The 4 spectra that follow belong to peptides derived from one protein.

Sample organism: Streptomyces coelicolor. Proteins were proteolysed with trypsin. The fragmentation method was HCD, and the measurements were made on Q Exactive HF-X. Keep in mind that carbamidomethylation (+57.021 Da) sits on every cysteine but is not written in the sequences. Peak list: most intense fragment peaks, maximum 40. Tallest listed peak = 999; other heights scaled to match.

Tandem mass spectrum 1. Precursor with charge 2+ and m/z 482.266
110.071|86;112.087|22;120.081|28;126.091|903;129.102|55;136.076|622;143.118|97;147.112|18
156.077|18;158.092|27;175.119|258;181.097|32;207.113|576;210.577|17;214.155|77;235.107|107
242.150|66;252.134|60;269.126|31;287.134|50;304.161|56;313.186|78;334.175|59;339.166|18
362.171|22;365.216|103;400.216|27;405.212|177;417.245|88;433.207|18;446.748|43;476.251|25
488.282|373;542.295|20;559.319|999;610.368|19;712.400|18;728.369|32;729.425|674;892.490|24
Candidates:
- AYK[Acetyl]AAIER (99%)
Annotation:
110.071|86 unassigned;112.087|22 imm(R-17);120.081|28 unassigned;126.091|903 imm(K(ac)-17);129.102|55 unassigned;136.076|622 imm(Y);143.118|97 imm(K(ac));147.112|18 unassigned
156.077|18 unassigned;158.092|27 y1-17;175.119|258 y1;181.097|32 unassigned;207.113|576 a2;210.577|17 unassigned;214.155|77 int K[Acetyl]A-28;235.107|107 b2
242.150|66 int K[Acetyl]A;252.134|60 unassigned;269.126|31 unassigned;287.134|50 y2-17;304.161|56 y2;313.186|78 int K[Acetyl]AA;334.175|59 int YK[Acetyl];339.166|18 unassigned
362.171|22 unassigned;365.216|103 y6(2+);400.216|27 y3-17;405.212|177 b3;417.245|88 y3;433.207|18 unassigned;446.748|43 y7(2+);476.251|25 b4
488.282|373 y4;542.295|20 y5-17;559.319|999 y5;610.368|19 unassigned;712.400|18 y6-17;728.369|32 unassigned;729.425|674 y6;892.490|24 y7

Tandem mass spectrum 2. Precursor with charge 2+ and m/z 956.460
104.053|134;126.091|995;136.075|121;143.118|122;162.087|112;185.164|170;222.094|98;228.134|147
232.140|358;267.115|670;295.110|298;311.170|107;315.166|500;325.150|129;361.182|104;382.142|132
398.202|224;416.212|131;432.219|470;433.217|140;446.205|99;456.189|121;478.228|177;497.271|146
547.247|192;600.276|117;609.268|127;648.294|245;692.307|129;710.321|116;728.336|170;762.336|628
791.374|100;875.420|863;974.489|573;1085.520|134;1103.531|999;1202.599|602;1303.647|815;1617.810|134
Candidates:
- MYSGK[Acetyl]TVEVLNTDAEGR (99%)
Annotation:
104.053|134 imm(M);126.091|995 imm(K(ac)-17);136.075|121 imm(Y);143.118|122 imm(K(ac));162.087|112 unassigned;185.164|170 unassigned;222.094|98 unassigned;228.134|147 int GK[Acetyl]
232.140|358 y2;267.115|670 a2;295.110|298 b2;311.170|107 unassigned;315.166|500 int SGK[Acetyl];325.150|129 unassigned;361.182|104 y3;382.142|132 b3
398.202|224 unassigned;416.212|131 int SGK[Acetyl]T;432.219|470 y4;433.217|140 unassigned;446.205|99 unassigned;456.189|121 unassigned;478.228|177 int YSGK[Acetyl];497.271|146 unassigned
547.247|192 y5;600.276|117 unassigned;609.268|127 b5;648.294|245 y6;692.307|129 b6-18;710.321|116 b6;728.336|170 unassigned;762.336|628 y7
791.374|100 b7-18;875.420|863 y8;974.489|573 y9;1085.520|134 y10-18;1103.531|999 y10;1202.599|602 y11;1303.647|815 y12;1617.810|134 y15

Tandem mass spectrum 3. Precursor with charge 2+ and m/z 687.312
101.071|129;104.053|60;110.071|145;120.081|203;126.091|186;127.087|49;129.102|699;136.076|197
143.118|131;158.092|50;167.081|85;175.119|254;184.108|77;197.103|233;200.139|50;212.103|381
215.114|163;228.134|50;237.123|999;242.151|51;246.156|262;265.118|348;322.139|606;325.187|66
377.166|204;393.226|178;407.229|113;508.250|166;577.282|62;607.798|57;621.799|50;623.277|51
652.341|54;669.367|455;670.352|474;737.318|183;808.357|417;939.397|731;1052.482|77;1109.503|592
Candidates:
- TYGIMANDDAFR (99%)
Annotation:
101.071|129 unassigned;104.053|60 imm(M);110.071|145 unassigned;120.081|203 imm(F);126.091|186 unassigned;127.087|49 unassigned;129.102|699 unassigned;136.076|197 imm(Y)
143.118|131 unassigned;158.092|50 y1-17;167.081|85 unassigned;175.119|254 y1;184.108|77 unassigned;197.103|233 unassigned;200.139|50 unassigned;212.103|381 unassigned
215.114|163 unassigned;228.134|50 unassigned;237.123|999 a2;242.151|51 unassigned;246.156|262 unassigned;265.118|348 b2;322.139|606 b3;325.187|66 unassigned
377.166|204 unassigned;393.226|178 y3;407.229|113 unassigned;508.250|166 y4;577.282|62 unassigned;607.798|57 unassigned;621.799|50 unassigned;623.277|51 y5
652.341|54 unassigned;669.367|455 unassigned;670.352|474 unassigned;737.318|183 y6;808.357|417 y7;939.397|731 y8;1052.482|77 y9;1109.503|592 y10

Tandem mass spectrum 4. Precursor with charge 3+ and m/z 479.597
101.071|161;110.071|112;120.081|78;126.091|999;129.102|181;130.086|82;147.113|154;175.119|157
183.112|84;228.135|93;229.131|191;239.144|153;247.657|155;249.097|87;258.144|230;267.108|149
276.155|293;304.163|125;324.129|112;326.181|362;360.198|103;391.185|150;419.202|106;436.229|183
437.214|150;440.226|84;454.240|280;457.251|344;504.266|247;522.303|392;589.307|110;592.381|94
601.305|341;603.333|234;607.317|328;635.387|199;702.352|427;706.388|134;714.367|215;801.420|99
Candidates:
- EHGIK[Acetyl]VQVLDEK (99%)
Annotation:
101.071|161 imm(Q);110.071|112 imm(H);120.081|78 unassigned;126.091|999 imm(K(ac)-17);129.102|181 y1-18;130.086|82 y1-17;147.113|154 y1;175.119|157 unassigned
183.112|84 unassigned;228.135|93 unassigned;229.131|191 unassigned;239.144|153 unassigned;247.657|155 unassigned;249.097|87 b2-18;258.144|230 y2-18;267.108|149 b2
276.155|293 y2;304.163|125 b5(2+);324.129|112 b3;326.181|362 unassigned;360.198|103 unassigned;391.185|150 y3;419.202|106 b4-18;436.229|183 unassigned
437.214|150 b4;440.226|84 unassigned;454.240|280 unassigned;457.251|344 unassigned;504.266|247 y4;522.303|392 unassigned;589.307|110 b5-18;592.381|94 unassigned
601.305|341 unassigned;603.333|234 y5;607.317|328 b5;635.387|199 unassigned;702.352|427 unassigned;706.388|134 b6;714.367|215 y6-17;801.420|99 unassigned

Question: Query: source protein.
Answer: Probable cytosol aminopeptidase (pepA, Q9S2Q7).

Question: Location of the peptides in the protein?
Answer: AYKAAIER (182-189), EHGIKVQVLDEK (226-237), MYSGKTVEVLNTDAEGR (349-365), TYGIMANDDAFR (401-412).

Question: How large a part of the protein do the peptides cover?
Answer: Of the 517 residues in the protein, the peptides cover 49, or 9%.